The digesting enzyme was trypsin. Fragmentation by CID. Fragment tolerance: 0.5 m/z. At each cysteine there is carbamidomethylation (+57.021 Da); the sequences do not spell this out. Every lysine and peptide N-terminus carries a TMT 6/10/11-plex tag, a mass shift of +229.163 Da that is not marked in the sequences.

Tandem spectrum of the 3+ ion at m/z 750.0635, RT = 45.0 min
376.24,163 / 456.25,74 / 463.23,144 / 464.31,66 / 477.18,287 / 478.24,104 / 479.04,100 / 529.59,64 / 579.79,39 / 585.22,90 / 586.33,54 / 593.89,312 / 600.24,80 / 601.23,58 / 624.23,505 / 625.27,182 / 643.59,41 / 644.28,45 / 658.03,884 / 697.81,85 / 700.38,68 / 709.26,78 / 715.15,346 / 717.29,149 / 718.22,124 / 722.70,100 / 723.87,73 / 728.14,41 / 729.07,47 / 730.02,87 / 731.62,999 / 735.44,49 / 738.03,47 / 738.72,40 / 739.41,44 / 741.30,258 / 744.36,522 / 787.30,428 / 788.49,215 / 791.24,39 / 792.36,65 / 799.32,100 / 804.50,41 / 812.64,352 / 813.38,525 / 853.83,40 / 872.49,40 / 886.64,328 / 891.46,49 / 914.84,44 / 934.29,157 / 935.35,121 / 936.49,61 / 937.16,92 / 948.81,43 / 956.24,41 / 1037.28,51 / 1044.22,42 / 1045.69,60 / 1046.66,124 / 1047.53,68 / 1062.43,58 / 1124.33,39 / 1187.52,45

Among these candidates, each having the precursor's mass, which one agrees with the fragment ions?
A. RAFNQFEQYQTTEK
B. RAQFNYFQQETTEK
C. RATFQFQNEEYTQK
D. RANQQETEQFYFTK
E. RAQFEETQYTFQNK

The answer is D. Matches (b and y ions) = 4 for A, 4 for B, 4 for C, 15 for D and 4 for E.

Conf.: 99%
Peak assignments:
376.24 → y1
477.18 → y2
624.23 → y3
787.30 → y4
934.29 → y5
1062.43 → y6
956.24 → b6
593.89 → b8++
658.03 → b9++
731.62 → b10++
813.38 → b11++
886.64 → b12++
937.16 → b13++
799.32 → a5
585.22 → b8-NH3++ or b8-H2O++
722.70 → b10-NH3++ or b10-H2O++
478.24 → y2 isotope
625.27 → y3 isotope
788.49 → y4 isotope